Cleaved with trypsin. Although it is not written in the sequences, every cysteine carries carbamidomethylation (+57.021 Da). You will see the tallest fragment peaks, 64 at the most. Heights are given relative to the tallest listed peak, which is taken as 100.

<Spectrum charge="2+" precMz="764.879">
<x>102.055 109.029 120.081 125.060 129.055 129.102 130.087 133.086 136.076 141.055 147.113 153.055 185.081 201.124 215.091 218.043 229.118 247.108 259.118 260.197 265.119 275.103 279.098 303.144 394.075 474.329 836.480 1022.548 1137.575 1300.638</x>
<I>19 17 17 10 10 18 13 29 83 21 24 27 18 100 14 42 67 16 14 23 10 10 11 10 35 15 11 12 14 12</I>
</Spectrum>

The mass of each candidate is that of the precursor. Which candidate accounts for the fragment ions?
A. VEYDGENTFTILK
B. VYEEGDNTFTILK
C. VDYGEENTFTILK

A.

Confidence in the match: confident
Explained peaks:
201.12 a(2)
136.08 imm Y
229.12 b(2)
147.11 y(1)
260.20 y(2)
102.06 imm E
129.10 y(1)-18
120.08 imm F
474.33 y(4)
1137.58 y(10)
130.09 y(1)-17
1300.64 y(11)
1022.55 y(9)
836.48 y(7)
279.10 internal YD